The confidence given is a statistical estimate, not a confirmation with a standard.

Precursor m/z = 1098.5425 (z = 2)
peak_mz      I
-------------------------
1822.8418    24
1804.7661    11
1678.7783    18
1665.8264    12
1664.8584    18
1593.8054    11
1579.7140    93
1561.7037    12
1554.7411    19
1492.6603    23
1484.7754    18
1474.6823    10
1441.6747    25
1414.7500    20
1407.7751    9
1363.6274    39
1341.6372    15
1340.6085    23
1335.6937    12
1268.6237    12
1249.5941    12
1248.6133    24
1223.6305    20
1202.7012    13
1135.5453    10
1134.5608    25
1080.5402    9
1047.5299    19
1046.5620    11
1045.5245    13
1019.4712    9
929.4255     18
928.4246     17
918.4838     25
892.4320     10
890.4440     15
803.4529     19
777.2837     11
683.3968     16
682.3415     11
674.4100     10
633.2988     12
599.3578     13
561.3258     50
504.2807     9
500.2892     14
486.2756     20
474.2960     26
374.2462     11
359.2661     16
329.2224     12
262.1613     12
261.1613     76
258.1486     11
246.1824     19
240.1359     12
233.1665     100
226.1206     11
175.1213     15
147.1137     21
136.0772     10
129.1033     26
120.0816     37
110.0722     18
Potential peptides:
  FIIGSVSEDNSEDEISN(+0.98)LVK (firm)
Modified residues: deamidation on N17
Molecular formula: C94H150N22O38
Monoisotopic mass: 2195.0481 Da
Matched intensity: 60%
Bonds covered: 17 of 19
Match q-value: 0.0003
Protein's organism: Homo sapiens
Precursor neutral mass: 2195.070 Da
Matched peaks:
* 120.0816 = immonium F
* 129.1033 = y1-H2O
* 147.1137 = y1
* 233.1665 = a2
* 240.1359 = internal IGS-H2O
* 246.1824 = y2
* 258.1486 = internal IGS
* 261.1613 = b2
* 359.2661 = y3
* 374.2462 = b3
* 474.2960 = y4
* 500.2892 = b5-H2O
* 561.3258 = y5
* 599.3578 = b6-H2O
* 674.4100 = y6
* 803.4529 = y7
* 918.4838 = y8
* 1047.5299 = y9
* 1134.5608 = y10
* 1248.6133 = y11
* 1363.6274 = y12
* 1474.6823 = y13-H2O
* 1492.6603 = y13
* 1561.7037 = y14-H2O
* 1579.7140 = y14
* 1678.7783 = y15
* 1822.8418 = y17

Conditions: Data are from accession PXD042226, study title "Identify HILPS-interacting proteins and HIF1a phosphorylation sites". The sample originates from Homo sapiens. Sample details: material: RNA pull-down eluate; treatment: bait: biotinylated sense HILPS RNA. Proteolysis: trypsin. The mass spectrometer used was Q Exactive, with HCD as the fragmentation method.